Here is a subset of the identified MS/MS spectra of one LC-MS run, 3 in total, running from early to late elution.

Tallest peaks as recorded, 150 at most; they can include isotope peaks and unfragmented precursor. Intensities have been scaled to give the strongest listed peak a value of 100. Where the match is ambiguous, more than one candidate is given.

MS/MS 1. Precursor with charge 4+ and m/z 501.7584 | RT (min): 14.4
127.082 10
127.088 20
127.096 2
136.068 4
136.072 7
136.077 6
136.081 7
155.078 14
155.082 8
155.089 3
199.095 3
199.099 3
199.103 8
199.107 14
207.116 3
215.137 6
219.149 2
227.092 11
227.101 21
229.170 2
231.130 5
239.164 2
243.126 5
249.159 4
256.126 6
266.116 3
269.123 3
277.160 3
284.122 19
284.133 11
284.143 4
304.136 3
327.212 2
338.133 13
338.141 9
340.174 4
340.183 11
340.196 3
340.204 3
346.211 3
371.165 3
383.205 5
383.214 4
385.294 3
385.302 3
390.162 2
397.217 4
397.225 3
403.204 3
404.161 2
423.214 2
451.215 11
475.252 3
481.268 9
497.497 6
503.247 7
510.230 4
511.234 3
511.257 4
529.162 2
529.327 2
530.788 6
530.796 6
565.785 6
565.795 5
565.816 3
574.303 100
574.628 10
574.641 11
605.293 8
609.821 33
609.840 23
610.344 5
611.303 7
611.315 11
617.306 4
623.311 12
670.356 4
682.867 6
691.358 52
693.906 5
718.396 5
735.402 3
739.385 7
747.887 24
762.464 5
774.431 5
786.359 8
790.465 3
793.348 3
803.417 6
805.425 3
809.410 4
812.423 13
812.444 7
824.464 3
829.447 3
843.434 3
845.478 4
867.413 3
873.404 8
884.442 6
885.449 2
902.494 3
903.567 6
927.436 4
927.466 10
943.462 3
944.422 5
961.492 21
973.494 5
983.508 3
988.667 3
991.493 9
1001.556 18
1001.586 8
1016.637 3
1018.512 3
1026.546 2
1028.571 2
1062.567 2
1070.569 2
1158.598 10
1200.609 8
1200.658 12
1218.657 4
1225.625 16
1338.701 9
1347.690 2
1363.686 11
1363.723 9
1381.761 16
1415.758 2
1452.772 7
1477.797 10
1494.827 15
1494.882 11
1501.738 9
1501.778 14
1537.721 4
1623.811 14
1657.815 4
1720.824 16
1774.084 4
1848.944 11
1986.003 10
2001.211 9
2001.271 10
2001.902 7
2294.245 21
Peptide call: GPEPELYASVCAQTRRAR (99%)
Matched peaks: 127.088 = a2, 136.077 = Y immonium, 155.082 = b2, 199.107 = internal-PE-CO, 227.101 = internal-PE, 256.126 = a3, 266.116 = b3-H2O, 284.122 = b3, 340.183 = internal-PEL, 383.205 = y10^3, 404.161 = internal-CAQT, 481.268 = y8^2, 497.497 = precursor-NH3^4, 503.247 = internal-PELY, 510.230 = b5, 511.234 = b5 iso1, 530.796 = y9^2, 565.795 = y10-NH3^2, 574.303 = y10^2, 605.293 = b6-H2O, 609.821 = y11^2, 617.306 = y16^3, 623.311 = b6, 682.867 = y12-NH3^2, 691.358 = y12^2, 739.385 = y13-NH3^2, 747.887 = y13^2, 786.359 = b7, 793.348 = b15-NH3^2, 803.417 = y14-H2O^2, 812.423 = y14^2, 943.462 = y8-H2O, 944.422 = b9, 961.492 = y8, 1200.658 = y11-H2O, 1218.657 = y11, 1363.686 = y12-H2O, 1381.761 = y12, 1477.797 = y13-NH3, 1494.827 = y13, 1623.811 = y14, 1720.824 = y15

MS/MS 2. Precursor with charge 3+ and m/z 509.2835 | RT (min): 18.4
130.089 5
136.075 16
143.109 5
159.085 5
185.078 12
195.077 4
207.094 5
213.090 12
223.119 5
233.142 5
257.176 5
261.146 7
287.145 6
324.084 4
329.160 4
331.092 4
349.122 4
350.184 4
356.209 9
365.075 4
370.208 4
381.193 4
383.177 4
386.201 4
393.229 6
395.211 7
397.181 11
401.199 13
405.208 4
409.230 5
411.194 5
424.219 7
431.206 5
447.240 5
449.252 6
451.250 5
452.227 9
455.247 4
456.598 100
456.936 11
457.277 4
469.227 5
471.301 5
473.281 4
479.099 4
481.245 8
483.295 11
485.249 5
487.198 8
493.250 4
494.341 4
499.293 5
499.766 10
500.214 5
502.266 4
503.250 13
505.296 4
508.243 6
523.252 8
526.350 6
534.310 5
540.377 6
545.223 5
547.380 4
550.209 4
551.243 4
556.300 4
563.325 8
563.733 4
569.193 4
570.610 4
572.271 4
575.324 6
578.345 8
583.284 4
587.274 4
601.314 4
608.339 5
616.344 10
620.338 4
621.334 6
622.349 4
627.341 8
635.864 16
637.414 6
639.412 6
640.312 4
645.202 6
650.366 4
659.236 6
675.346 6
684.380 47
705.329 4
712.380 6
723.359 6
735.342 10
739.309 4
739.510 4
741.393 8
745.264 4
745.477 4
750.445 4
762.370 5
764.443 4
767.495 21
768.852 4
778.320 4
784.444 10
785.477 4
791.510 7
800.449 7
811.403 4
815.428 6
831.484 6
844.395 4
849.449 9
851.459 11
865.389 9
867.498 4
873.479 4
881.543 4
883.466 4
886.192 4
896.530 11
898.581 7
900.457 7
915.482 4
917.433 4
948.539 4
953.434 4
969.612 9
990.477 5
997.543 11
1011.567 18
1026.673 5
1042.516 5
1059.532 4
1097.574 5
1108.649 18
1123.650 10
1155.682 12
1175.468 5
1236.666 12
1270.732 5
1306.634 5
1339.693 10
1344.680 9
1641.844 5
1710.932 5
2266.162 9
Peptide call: ASPDEGALVRAAKQL (90%)
Matched peaks: 456.598 = y13^3, 456.936 = y13^3 iso1, 457.277 = y13^3 iso2, 500.214 = b5, 505.296 = y10-NH3^2, 578.345 = y11^2, 627.341 = y12-NH3^2, 635.864 = y12^2, 684.380 = y13^2, 723.359 = b8-H2O, 785.477 = y7, 881.543 = y8-NH3, 898.581 = y8, 969.612 = y9, 1026.673 = y10, 1155.682 = y11, 1270.732 = y12

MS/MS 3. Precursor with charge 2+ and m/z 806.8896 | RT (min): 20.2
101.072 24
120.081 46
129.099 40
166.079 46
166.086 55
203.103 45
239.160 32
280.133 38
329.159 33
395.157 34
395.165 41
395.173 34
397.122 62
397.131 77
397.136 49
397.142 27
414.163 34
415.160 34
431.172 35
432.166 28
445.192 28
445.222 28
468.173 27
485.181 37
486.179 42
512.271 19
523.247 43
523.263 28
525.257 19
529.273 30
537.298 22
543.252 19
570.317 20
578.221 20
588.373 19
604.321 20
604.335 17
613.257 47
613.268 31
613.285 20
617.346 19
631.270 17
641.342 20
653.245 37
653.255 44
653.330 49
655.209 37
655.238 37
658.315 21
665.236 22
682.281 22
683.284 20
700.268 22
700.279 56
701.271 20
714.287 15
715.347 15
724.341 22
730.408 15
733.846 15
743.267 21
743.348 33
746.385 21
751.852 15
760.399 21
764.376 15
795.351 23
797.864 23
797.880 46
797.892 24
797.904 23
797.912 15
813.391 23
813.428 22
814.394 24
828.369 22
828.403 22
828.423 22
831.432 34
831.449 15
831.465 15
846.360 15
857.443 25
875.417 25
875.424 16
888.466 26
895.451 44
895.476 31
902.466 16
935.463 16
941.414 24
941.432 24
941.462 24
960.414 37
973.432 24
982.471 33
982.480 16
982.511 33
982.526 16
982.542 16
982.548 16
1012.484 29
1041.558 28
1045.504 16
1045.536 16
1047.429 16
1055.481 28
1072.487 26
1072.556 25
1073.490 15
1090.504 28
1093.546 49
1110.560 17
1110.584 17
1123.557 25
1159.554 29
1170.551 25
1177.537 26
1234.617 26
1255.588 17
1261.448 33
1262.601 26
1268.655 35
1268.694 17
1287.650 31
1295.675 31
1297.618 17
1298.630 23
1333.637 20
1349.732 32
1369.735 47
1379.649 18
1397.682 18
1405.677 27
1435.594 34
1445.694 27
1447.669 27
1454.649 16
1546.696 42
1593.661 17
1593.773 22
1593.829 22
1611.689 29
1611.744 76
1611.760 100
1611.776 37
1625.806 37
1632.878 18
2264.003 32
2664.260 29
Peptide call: QSESAQSKMLSGVGGF (99%)
Matched peaks: 101.072 = a1, 120.081 = F immonium, 166.086 = y1, 280.133 = y3, 414.163 = b4-H2O, 415.160 = b4-NH3, 432.166 = b4, 485.181 = b5-H2O, 486.179 = b5-NH3, 523.247 = y6, 613.257 = b6-H2O, 631.270 = b6, 658.315 = b13-H2O^2, 700.279 = b7-H2O, 701.271 = b7-H2O iso1, 715.347 = b15-H2O^2, 724.341 = b15^2, 733.846 = y15-H2O^2, 797.880 = precursor-H2O^2, 828.369 = b8-H2O, 846.360 = b8, 895.476 = y9, 960.414 = b9-NH3, 982.511 = y10, 1072.487 = b10-H2O, 1073.490 = b10-H2O iso1, 1090.504 = b10, 1093.546 = y11-NH3, 1110.560 = y11, 1159.554 = b11-H2O, 1177.537 = b11, 1234.617 = b12, 1268.655 = y13, 1333.637 = b13, 1379.649 = y14-H2O, 1397.682 = y14, 1447.669 = b15

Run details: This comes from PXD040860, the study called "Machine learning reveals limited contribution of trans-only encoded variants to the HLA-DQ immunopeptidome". The sample under study is from Homo sapiens. The sample: run type: fraction series; strain: IHW09013; material: HLA-homozygous B lymphoblastoid cells; medium: RPMI with 15% fetal bovine serum and sodium pyruvate; extract: HLA-DQ-bound peptides (SPVL3 antibody affinity eluate); fraction: RP-HPLC fraction 21. Digestion protocol: none (no protease). These spectra were measured on TripleTOF 5600.